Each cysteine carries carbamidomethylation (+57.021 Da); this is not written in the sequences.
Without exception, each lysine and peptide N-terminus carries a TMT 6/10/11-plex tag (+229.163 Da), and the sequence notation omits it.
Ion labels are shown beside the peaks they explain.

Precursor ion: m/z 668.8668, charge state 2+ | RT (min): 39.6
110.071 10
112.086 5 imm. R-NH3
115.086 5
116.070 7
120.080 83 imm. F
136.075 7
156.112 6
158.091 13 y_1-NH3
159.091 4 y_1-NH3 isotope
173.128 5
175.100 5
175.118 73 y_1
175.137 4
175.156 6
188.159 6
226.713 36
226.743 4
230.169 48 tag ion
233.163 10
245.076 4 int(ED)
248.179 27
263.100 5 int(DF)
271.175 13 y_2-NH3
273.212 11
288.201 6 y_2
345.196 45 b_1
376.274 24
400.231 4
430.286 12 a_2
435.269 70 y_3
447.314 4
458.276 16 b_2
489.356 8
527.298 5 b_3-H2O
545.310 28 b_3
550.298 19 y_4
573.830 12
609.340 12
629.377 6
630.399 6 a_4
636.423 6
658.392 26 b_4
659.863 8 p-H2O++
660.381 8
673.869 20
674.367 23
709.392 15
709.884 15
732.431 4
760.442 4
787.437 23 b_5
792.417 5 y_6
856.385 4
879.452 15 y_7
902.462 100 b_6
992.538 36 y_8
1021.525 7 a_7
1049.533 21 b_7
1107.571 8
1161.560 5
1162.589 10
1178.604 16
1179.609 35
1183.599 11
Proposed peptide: DISLEDFIR
Confidence in the match: secure
Explained intensity: 63%
Backbone bonds with an ion: 8 of 8
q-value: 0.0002

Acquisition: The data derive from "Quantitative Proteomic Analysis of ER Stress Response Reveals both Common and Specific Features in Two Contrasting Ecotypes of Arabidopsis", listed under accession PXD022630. The sample was obtained from Arabidopsis thaliana. Whole 9-day-old seedlings treated 12 h with 5 µg/mL tunicamycin or untreated; urea lysis, TCA precipitation, trypsin digestion, TMT labelling, high-pH reverse-phase fractionation, nanoLC-MS/MS on Q Exactive Plus. Proteins were proteolysed with trypsin. The experiment used HCD for fragmentation.